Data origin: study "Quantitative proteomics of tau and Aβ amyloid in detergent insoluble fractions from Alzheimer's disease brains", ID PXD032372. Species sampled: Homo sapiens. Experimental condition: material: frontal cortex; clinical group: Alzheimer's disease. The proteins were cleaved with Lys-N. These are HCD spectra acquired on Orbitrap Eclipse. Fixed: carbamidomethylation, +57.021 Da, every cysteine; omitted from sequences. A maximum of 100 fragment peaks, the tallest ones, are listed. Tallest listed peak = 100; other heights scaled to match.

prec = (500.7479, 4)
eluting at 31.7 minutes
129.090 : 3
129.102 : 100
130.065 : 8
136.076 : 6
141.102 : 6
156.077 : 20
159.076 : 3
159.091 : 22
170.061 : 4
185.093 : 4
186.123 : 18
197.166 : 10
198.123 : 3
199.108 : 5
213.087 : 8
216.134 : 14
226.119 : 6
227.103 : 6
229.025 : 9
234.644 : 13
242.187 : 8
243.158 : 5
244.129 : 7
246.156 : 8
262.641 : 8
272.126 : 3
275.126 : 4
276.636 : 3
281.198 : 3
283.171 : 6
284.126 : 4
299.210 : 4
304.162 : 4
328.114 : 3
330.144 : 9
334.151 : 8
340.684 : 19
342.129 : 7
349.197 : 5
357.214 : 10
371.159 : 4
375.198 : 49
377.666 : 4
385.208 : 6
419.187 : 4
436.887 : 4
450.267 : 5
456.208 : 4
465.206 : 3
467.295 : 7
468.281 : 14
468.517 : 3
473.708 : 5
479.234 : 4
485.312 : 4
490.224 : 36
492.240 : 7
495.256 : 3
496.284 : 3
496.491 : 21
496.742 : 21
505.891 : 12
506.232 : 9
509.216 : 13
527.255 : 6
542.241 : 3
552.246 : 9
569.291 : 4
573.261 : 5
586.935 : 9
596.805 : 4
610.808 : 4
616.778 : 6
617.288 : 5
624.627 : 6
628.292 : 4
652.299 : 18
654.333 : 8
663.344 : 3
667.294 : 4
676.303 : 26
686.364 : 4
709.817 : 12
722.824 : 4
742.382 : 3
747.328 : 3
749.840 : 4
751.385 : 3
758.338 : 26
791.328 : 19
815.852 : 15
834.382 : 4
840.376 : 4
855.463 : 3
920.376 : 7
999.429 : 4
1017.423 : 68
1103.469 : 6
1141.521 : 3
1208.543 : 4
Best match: KIKDPDASKPEDWDERA (confidence 99%)
Calculated monoisotopic mass: 1998.9647 Da | Intensity explained: 61% | Cleavages seen: 15 of 16 | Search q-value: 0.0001 | Source protein: Calreticulin (CALR, P27797) | Residues: 207-223 | Observed mass: 1998.962 Da
Annotated peaks: {"159.08": "int(AS)", "159.09": "imm. W", "185.09": "int(DP-CO)", "198.12": "int(SK-H2O)", "199.11": "int(PE-CO)", "213.09": "int(DP)", "216.13": "int(SK)", "227.10": "int(PE)", "234.64": "b_4-NH3++", "242.19": "b_2", "243.16": "b_4++", "244.13": "int(KD)", "246.16": "y_2", "283.17": "b_5-NH3++", "284.13": "int(PDA)", "328.11": "int(DPD)", "330.14": "y_5-NH3++", "340.68": "b_6-NH3++", "342.13": "int(PED)", "349.20": "b_6++", "357.21": "int(IKD)", "375.20": "y_3", "456.21": "int(KDPD)", "467.30": "b_4-H2O", "468.28": "b_4-NH3", "485.31": "b_4", "490.22": "y_4", "496.49": "parent-NH3++++", "496.74": "parent-NH3++++ 13C", "505.89": "y_13+++", "509.22": "y_8++", "573.26": "y_9++", "586.94": "y_15+++", "596.81": "b_11-NH3++", "616.78": "y_10++", "624.63": "y_16+++", "652.30": "y_11++", "654.33": "b_12-NH3++", "676.30": "y_5", "709.82": "y_12++", "758.34": "y_13++", "791.33": "y_6", "815.85": "y_14++", "855.46": "b_8", "920.38": "y_7", "999.43": "y_8-H2O", "1017.42": "y_8"}